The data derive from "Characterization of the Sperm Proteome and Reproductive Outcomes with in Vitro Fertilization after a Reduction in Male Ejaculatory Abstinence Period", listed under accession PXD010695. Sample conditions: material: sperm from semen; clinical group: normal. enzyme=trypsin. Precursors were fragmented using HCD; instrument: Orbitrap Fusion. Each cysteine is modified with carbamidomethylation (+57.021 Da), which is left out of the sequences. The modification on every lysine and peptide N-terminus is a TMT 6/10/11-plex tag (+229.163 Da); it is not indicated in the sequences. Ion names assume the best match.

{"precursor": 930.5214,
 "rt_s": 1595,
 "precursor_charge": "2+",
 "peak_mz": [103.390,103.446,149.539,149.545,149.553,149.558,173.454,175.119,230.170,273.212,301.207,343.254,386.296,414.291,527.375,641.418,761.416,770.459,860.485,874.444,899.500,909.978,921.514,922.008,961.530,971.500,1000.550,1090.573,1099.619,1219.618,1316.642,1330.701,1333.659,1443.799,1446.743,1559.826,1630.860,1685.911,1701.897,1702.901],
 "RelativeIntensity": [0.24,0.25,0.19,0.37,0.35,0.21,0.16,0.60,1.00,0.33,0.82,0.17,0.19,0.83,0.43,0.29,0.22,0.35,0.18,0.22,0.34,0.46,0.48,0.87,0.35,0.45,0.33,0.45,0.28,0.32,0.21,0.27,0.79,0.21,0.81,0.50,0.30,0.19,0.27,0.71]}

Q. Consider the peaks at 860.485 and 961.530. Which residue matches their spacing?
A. The match is threonine (T): gap 101.045, residue mass 101.048.

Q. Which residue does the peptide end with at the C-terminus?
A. R, that is, arginine.

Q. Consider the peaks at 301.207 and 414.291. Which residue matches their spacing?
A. The spacing of 113.084 matches leucine or isoleucine (L/I), whose residue mass is 113.084.

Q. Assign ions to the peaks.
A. 175.119 = y1 +R, 761.416 = y7, 860.485 = y8 +V, 961.530 = y9 +T, 1090.573 = y10 +E, 1219.618 = y11 +E, 1333.659 = y12 +N, 1446.743 = y13 +L, 1559.826 = y14 +L, 301.207 = b1 +A, 414.291 = b2 +L, 527.375 = b3 +L, 641.418 = b4 +N, 770.459 = b5 +E, 899.500 = b6 +E, 1000.550 = b7 +T, 1099.619 = b8 +V, 1330.701 = b11 +SSG, 1443.799 = b12 +I, 1685.911 = b14 +IE, 1316.642 = y12-17, 273.212 = a1, 386.296 = a2, 921.514 = prec-18^2, 922.008 = prec-17^2, 230.170 = cleaved tag

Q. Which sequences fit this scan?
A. ALLNEETVSSGIIER (very high, 99%)